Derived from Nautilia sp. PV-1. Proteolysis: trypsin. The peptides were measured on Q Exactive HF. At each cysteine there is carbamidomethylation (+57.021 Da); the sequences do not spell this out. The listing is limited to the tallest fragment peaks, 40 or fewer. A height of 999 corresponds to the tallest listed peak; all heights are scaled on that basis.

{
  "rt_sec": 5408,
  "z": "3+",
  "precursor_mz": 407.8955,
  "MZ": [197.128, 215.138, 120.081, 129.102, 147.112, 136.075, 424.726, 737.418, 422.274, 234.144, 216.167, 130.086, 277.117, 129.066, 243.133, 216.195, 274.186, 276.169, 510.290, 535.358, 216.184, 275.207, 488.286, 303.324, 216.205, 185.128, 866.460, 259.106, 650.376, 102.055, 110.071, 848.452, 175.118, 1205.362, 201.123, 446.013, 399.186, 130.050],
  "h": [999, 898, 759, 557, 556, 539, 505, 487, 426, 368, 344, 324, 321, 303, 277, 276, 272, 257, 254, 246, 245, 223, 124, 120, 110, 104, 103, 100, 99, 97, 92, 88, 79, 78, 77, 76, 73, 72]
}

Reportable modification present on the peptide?
No, none to report.

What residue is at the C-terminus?
Residue: lysine (K).

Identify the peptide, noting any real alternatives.
EILESDIFKK (confidence 99%)

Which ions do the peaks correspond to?
102.055 = a(1), 120.081 = Imm-F, 129.102 = y(1)-H2O, 130.086 = y(1)-NH3, 147.112 = y(1), 215.138 = a(2), 243.133 = b(2), 275.207 = y(2), 276.169 = internal FK, 422.274 = y(3), 424.726 = y(7)-H2O^2, 535.358 = y(4), 737.418 = y(6), 848.452 = y(7)-H2O, 866.460 = y(7)